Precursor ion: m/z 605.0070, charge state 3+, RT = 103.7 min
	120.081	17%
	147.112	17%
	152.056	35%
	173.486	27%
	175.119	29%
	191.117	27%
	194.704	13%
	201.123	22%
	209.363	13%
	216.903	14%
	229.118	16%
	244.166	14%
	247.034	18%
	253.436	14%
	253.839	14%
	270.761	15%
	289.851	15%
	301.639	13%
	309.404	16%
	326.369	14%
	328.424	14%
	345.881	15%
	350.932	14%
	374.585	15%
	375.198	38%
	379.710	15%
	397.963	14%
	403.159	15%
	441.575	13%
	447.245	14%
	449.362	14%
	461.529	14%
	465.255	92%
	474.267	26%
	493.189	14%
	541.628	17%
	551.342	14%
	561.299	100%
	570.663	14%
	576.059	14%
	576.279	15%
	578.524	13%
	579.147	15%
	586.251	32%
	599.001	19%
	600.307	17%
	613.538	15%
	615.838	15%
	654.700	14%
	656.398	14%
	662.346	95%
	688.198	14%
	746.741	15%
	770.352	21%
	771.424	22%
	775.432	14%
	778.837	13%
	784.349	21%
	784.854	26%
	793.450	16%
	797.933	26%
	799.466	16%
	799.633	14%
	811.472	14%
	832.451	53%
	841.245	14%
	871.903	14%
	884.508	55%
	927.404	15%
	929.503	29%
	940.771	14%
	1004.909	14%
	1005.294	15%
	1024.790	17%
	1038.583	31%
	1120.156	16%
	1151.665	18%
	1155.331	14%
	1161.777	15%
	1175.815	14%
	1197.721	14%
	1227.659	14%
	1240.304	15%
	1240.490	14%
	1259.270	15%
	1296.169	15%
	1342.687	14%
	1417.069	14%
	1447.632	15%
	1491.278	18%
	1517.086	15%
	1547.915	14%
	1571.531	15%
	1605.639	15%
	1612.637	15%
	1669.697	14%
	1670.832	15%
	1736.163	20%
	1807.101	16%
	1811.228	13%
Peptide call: LDVSKLDLPGLTSVAER (very strong, 99%)
Formula: C79H137N21O27
Calculated mass: 1811.9993 Da
Mass error: -0.1 ppm
Matched intensity: 35%
Bonds covered: 11 of 16
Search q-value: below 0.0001
From protein: LciB (Pmp1, Q0ZAI6)
Species: Chlamydomonas reinhardtii
Identified fragments: y5 at 561.299, y6 at 662.346, y9(2+) at 465.255, b8 at 884.508, y8 at 832.451, y3 at 375.198, b10 at 1038.583, y9 at 929.503, y1 at 175.119, y4 at 474.267, b7 at 771.424, a2 at 201.123, parent-H2O(3+) at 599.001, b11 at 1151.665, b2 at 229.118, y7-NH3(2+) at 379.710, y7 at 775.432, b6 at 656.398

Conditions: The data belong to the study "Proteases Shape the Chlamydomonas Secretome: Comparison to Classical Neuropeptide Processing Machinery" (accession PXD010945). The material is from Chlamydomonas reinhardtii. Experimental condition: material: soluble secretome of mating gametes; extract: SDS-PAGE gel slice, tryptic digest. The protein sample was treated with trypsin for digestion. The instrument in this experiment was Orbitrap Fusion.